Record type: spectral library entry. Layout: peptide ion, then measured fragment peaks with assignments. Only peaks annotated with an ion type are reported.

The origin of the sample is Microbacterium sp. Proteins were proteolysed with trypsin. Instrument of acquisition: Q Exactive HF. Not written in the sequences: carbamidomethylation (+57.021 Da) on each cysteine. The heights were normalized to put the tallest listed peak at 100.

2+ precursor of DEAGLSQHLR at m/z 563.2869
86.097 <20> imm. L/I
173.091 <23> int(EA-28)
175.119 <31> y1
201.086 <19> int(EA)
217.082 <50> a2
245.076 <100> b2
425.260 <19> y3
640.354 <88> y5
810.455 <63> y7
881.499 <22> y8
Estimated probability: 99%

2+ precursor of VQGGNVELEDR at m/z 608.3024
175.119 <21> y1
211.108 <10> b2-17
228.134 <25> b2
290.144 <5> y2
439.195 <7> b5-17
532.274 <9> y4
549.763 <8> y10-18^2
661.313 <19> y5
988.470 <100> y9
Estimated probability: 99%